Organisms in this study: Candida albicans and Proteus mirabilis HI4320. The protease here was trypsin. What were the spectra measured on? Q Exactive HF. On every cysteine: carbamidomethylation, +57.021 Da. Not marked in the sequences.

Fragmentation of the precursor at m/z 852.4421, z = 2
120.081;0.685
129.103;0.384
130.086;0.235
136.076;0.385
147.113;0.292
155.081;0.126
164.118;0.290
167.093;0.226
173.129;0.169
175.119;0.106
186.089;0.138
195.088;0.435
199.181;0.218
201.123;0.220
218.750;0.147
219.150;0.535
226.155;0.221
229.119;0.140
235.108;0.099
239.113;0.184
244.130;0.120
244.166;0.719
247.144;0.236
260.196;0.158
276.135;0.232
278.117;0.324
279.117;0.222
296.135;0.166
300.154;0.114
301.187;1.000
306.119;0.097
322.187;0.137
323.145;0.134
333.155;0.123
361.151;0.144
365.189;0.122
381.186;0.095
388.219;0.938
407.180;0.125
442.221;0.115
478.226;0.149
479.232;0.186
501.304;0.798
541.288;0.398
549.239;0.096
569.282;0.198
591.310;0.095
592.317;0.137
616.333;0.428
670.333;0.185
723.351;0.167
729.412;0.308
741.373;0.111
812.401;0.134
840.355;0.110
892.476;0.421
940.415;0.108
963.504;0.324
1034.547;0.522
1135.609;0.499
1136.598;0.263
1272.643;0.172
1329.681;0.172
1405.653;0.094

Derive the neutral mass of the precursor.
Multiplying (m/z − 1.00728) by 2 gives a neutral mass of 1702.870 Da.

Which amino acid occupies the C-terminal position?
Residue: lysine (K).

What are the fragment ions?
147.113 -> y1 +K, 244.166 -> y2 +P, 301.187 -> y3 +G, 388.219 -> y4 +S, 501.304 -> y5 +L, 616.333 -> y6 +D, 729.412 -> y7 +I, 892.476 -> y8 +Y, 963.504 -> y9 +A, 1034.547 -> y10 +A, 1135.609 -> y11 +T, 1272.643 -> y12 +H, 1329.681 -> y13 +G, 247.144 -> b2 +VF, 569.282 -> b5 +QGH, 670.333 -> b6 +T, 741.373 -> b7 +A, 812.401 -> b8 +A, 129.103 -> y1-H2O, 130.086 -> y1-NH3, 226.155 -> y2-H2O, 723.351 -> b7-H2O, 479.232 -> b9-H2O(2+), 219.150 -> a2, 541.288 -> a5, 155.081 -> int. GP, 167.093 -> int. GH-CO, 173.129 -> int. LS-CO, 186.089 -> int. QG, 195.088 -> int. GH, 201.123 -> int. LS, 229.119 -> int. ID, 235.108 -> int. AY, 239.113 -> int. HT, 244.130 -> int. TAA, 276.135 -> int. FQ, 296.135 -> int. GHT, 323.145 -> int. QGH, 333.155 -> int. FQG, 381.186 -> int. HTAA, 120.081 -> immonium F, 136.076 -> immonium Y

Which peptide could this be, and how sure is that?
1. VFQGHTAAYIDLSGPK: 99%

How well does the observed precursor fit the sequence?
The m/z calculates to 852.4412, so the error is +1.0 ppm.